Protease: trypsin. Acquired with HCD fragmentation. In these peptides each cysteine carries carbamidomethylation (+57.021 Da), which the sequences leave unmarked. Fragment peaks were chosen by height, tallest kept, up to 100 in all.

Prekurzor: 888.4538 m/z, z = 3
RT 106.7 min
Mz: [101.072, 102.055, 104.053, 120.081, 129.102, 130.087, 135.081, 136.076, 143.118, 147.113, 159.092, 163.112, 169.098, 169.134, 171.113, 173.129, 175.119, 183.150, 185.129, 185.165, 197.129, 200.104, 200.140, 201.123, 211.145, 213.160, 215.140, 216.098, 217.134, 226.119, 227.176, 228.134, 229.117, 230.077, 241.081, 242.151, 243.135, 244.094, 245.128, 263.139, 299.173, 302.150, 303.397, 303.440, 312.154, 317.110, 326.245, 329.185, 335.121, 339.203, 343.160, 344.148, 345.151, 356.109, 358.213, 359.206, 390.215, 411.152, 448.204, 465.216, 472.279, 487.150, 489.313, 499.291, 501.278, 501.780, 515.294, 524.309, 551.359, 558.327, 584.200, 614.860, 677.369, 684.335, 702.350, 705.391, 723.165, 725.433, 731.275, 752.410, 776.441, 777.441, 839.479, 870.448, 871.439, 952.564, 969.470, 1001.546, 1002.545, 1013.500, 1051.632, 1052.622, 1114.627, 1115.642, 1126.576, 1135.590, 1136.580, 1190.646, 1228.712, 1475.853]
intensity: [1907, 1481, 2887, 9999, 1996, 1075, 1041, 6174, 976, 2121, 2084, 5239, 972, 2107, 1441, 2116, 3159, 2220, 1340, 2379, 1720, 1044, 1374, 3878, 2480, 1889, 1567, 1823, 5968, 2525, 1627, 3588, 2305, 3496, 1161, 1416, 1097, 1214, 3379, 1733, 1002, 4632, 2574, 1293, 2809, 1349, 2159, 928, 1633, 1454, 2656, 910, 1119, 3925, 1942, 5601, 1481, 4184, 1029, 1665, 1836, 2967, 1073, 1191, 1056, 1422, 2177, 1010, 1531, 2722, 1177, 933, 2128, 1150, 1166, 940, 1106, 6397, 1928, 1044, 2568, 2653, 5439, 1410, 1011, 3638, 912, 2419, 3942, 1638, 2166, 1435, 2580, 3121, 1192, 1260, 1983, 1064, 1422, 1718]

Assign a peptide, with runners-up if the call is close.
(pyro)-QEDMPFLADGTPVDIVLNPLGVPSR (99%)

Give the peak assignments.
{"120.081": "imm. F", "725.433": "y7", "359.206": "y3", "839.479": "y8", "356.109": "b3", "952.564": "y9", "245.128": "y2-NH3", "175.119": "y1", "487.150": "b4", "104.053": "imm. M", "312.154": "PVD internal", "515.294": "y5", "1051.632": "y10", "326.245": "IVL internal", "358.213": "PFL internal", "731.275": "b6", "101.072": "imm. Q", "1475.853": "y14", "102.055": "imm. E", "244.094": "ADG internal", "584.200": "b5", "241.081": "b2", "524.309": "PVDIV internal"}